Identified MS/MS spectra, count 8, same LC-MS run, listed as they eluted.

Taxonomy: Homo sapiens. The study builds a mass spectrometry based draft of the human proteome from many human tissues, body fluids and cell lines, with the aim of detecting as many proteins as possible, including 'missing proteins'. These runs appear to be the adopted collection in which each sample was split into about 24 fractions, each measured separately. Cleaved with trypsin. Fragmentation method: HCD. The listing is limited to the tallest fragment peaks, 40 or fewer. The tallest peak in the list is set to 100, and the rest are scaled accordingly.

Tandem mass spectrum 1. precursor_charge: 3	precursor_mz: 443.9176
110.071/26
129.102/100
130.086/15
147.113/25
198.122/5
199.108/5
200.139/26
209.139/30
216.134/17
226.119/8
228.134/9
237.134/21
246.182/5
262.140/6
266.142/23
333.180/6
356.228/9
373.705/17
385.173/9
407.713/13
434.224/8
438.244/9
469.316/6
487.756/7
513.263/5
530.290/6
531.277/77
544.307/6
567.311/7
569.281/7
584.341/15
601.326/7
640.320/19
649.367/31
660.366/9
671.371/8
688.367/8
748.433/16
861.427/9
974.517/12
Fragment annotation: y1 147.11 | y2 262.14 | y3 333.18 | y4 434.22 | y5 531.28 | y5²⁺ 266.14 | y7²⁺ 373.71 | y8 861.43 | y9 974.52 | y9²⁺ 487.76 | y10²⁺ 544.31 | y11²⁺ 601.33 | b3 356.23 | b4 469.32 | b5 584.34 | b6 671.37 | y1-H2O 129.10 | y1-NH3 130.09 | y5-H2O 513.26 | b2-NH3 226.12 | b5-NH3 567.31 | p-NH3³⁺ 438.24 | int. SK-H2O 198.12 | int. PT 199.11 | int. NI-CO 200.14 | int. SK 216.13 | int. NI 228.13 | int. PTAN(deam) 385.17
First choice: KNILDSKPTAN(deam)K
ID confidence: 99%

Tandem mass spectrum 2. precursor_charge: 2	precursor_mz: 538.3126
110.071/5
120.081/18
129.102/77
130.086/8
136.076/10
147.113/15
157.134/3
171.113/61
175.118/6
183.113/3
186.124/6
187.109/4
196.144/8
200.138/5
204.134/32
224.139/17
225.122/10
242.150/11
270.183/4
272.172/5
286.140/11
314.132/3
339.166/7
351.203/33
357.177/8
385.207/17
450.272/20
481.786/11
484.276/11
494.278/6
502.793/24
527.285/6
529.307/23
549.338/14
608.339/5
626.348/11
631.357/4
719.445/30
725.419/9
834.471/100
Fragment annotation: y1 147.11 | y2 204.13 | y3 351.20 | y4 450.27 | y5 549.34 | y7 719.45 | y8 834.47 | y9²⁺ 481.79 | b2 242.15 | b3 357.18 | b5 527.29 | b6 626.35 | b7 725.42 | y1-H2O 129.10 | y1-NH3 130.09 | y2-H2O 186.12 | y2-NH3 187.11 | b2-H2O 224.14 | b2-NH3 225.12 | b3-H2O 339.17 | b6-H2O 608.34 | p-H2O²⁺ 529.31 | int. GL 171.11 | int. GLV 270.18 | int. DGL 286.14 | int. DGLV 385.21 | immonium F 120.08
First choice: (ac)-AKDGLVVFGK
ID confidence: 99%

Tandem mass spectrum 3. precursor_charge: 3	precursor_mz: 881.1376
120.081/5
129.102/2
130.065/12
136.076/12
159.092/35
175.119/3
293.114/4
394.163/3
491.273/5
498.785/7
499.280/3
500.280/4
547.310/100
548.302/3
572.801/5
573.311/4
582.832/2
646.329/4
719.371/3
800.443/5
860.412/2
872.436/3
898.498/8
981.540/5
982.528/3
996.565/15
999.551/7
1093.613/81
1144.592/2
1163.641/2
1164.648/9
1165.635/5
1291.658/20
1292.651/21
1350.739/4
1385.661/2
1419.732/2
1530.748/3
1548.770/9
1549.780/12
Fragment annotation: y1 175.12 | y7 800.44 | y9 996.57 | y9²⁺ 498.79 | y10 1093.61 | y10²⁺ 547.31 | y11 1164.65 | y11²⁺ 582.83 | y12 1350.74 | y15²⁺ 872.44 | b8 898.50 | b9 999.55 | b9²⁺ 500.28 | b11 1291.66 | b11²⁺ 646.33 | b13 1548.77 | b9-H2O 981.54 | b9-NH3 982.53 | b9-H2O²⁺ 491.27 | b10-H2O 1144.59 | b10-H2O²⁺ 572.80 | b13-H2O 1530.75 | int. YE 293.11 | int. TYE 394.16 | immonium Y 136.08 | immonium W 159.09 | b11 isotope 1292.65 | b13 isotope 1549.78
First choice: (ac)-KNVSINTVTYEWAPPVQNQALAR
ID confidence: 90%

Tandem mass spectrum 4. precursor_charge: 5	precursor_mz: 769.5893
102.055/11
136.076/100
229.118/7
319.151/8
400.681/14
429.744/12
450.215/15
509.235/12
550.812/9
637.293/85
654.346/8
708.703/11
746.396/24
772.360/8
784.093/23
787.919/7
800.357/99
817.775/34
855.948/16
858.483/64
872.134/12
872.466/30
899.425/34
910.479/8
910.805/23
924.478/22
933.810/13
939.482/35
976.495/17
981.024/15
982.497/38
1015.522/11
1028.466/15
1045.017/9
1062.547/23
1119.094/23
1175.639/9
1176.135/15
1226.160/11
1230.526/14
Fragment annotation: y7 858.48 | y7²⁺ 429.74 | y9²⁺ 550.81 | y15²⁺ 855.95 | y16²⁺ 924.48 | y17²⁺ 981.02 | y17³⁺ 654.35 | y18²⁺ 1062.55 | y18³⁺ 708.70 | y19²⁺ 1119.09 | y19³⁺ 746.40 | y20²⁺ 1175.64 | y20³⁺ 784.09 | y21²⁺ 1226.16 | y21³⁺ 817.78 | y22³⁺ 872.13 | y23³⁺ 910.48 | y24³⁺ 939.48 | y25³⁺ 982.50 | y26³⁺ 1015.52 | b4 509.24 | b5 637.29 | b5²⁺ 319.15 | b6 800.36 | b6²⁺ 400.68 | b7 899.43 | b7²⁺ 450.22 | b8 1028.47 | b10 1230.53 | a6 772.36 | int. LD 229.12 | immonium E 102.06 | immonium Y 136.08 | y22³⁺ isotope 872.47 | y20²⁺ isotope 1176.14
First choice: (ac)-HTLDQYVESDYTLLYLHHGLTSDNKPSLSWLR
ID confidence: 99%

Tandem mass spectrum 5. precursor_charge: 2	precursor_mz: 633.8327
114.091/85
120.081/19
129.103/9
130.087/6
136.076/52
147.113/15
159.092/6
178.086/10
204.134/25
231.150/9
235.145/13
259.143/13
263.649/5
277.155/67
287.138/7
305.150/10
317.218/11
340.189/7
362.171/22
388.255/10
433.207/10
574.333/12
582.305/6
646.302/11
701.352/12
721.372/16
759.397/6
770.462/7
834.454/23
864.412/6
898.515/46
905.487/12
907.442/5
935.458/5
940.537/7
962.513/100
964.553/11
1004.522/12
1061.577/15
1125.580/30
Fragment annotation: y1 147.11 | y2 204.13 | y3 317.22 | y6 721.37 | y7 834.45 | y8 905.49 | y9 962.51 | y10 1125.58 | b2 305.15 | b3 362.17 | b4 433.21 | y1-H2O 129.10 | y1-NH3 130.09 | b2-H2O 287.14 | a1 114.09 | a2 277.16 | immonium Y 136.08 | immonium W 159.09
First choice: (ac)-VYGALMWSLGK
ID confidence: 99%

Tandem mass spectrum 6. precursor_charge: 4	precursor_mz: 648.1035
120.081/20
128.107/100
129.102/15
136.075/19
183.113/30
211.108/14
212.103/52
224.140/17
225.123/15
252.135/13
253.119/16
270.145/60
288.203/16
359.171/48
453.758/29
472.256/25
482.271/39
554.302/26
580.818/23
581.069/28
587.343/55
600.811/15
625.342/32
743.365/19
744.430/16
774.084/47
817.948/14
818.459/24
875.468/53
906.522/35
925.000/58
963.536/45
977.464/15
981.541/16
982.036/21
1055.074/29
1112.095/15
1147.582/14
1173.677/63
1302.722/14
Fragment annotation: y2 288.20 | y4 554.30 | y5 625.34 | y8 906.52 | y8²⁺ 453.76 | y9 963.54 | y9²⁺ 482.27 | y11 1173.68 | y11²⁺ 587.34 | y12 1302.72 | y14²⁺ 744.43 | y15²⁺ 817.95 | y16²⁺ 875.47 | y17²⁺ 925.00 | y18²⁺ 981.54 | y19²⁺ 1055.07 | y20²⁺ 1112.10 | y21³⁺ 774.08 | y21⁴⁺ 580.82 | b2 270.15 | b2-H2O 252.14 | b2-NH3 253.12 | a1 128.11 | int. NP 212.10 | int. PNF 359.17 | int. PNFL 472.26 | immonium F 120.08 | y21⁴⁺ isotope 581.07 | y18²⁺ isotope 982.04
First choice: (ac)-LNPNFLVDFGKEPLGPALAHELR
ID confidence: 99%

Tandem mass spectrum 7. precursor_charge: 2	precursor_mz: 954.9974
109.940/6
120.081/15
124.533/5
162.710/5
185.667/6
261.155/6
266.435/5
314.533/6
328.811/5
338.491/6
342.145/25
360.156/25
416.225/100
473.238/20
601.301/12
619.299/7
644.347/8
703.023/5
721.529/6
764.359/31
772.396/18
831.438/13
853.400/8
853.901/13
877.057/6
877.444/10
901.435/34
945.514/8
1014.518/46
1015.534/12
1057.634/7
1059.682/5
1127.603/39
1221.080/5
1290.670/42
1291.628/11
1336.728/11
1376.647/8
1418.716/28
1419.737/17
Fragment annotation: y4 416.23 | y6 644.35 | y7 772.40 | y8 901.44 | y9 1014.52 | y10 1127.60 | y11 1290.67 | y12 1418.72 | b5 619.30 | y14-NH3²⁺ 831.44 | b3-H2O 360.16 | b4-H2O 473.24 | b5-H2O 601.30 | b6-H2O 764.36 | b7-H2O 877.44 | b11-H2O 1376.65 | immonium F 120.08
First choice: (ac)-TSFIQYLLEQEVPGSR
ID confidence: 90%

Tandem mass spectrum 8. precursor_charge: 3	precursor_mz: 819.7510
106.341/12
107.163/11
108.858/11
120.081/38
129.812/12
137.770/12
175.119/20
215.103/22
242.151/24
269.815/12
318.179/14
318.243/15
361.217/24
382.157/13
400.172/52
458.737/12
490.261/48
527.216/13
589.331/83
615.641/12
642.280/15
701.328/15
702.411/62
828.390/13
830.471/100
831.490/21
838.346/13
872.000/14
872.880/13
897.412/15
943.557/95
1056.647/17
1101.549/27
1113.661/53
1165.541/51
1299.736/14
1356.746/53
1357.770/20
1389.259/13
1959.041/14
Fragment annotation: y1 175.12 | y3 361.22 | y4 490.26 | y5 589.33 | y6 702.41 | y7 830.47 | y8 943.56 | y9 1056.65 | y10 1113.66 | y12 1299.74 | y13 1356.75 | b3 400.17 | b3-H2O 382.16 | int. LQ 242.15
First choice: (ac)-ELDLSNNC(cam)LGDAGILQLVESVR
ID confidence: 99%